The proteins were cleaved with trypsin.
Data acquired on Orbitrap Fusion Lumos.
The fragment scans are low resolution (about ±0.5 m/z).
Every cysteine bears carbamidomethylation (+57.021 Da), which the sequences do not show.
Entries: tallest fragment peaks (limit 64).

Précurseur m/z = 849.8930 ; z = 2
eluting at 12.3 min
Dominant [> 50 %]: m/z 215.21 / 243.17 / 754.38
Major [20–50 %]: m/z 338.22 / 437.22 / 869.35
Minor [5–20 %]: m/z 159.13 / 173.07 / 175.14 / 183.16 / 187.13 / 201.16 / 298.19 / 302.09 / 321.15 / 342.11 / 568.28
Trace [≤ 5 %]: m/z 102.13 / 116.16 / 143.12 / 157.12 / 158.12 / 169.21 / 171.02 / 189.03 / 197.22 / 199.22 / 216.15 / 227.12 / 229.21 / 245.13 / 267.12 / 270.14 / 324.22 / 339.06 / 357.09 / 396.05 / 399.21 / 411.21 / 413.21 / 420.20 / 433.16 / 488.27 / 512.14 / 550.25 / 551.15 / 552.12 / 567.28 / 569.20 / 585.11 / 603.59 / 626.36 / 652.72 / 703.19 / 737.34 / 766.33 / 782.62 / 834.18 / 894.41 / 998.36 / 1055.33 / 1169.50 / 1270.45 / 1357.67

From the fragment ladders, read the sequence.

In neutral form, the 2+ precursor at m/z 849.8930 has a mass of 1697.771 Da.

y series (read from the C-terminus; start 19.018, water plus a proton):
y1 175.14: +156.12 = R
y2 338.22: +163.08 = Y
y3 437.22: +99.00 = V
y4 568.28: +131.06 = M
y5 754.38: +186.10 = W
y6 869.35: +114.97 = D
y7 998.36: +129.01 = E
y9 1169.50: +171.14 = a gap (could be G + N, in either order)
y10 1270.45: +100.95 = T
y11 1357.67: +87.22 = S
Last y -> MH+ (whole peptide): 341.11 = residues not identified by this step

b ions in order from the N-terminus, measured from a proton (1.007):
b2 243.17: +242.16 = a gap (could be E + L/I, or K/Q + N, in either order)
b3 342.11: +98.94 = V

Together the steps give [gap 242.16]VST[gap 171.14]EDWMVYR, with each open stretch written as its mass.

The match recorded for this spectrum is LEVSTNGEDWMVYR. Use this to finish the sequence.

Gap 242.16 -> LE (242.127)
Gap 171.14 -> NG (171.064)
Calculated mass 1697.772 Da; observed 1697.771 Da.

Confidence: 0.99
What each peak is:
- 243.17: b2
- 754.38: y5
- 215.21: a2
- 338.22: y2
- 869.35: y6
- 437.22: y3
- 175.14: y1
- 568.28: y4
- 342.11: b3
- 321.15: y2-NH3
- 159.13: immonium W
- 1357.67: y11
- 1169.50: y9
- 626.36: b6-H2O
- 158.12: y1-NH3
- 569.20: y4 M+1
- 737.34: y5-NH3
- 324.22: b3-H2O
- 157.12: y1-H2O
- 411.21: b4-H2O
- 420.20: y3-NH3
- 1270.45: y10
- 998.36: y7
- 550.25: y4-H2O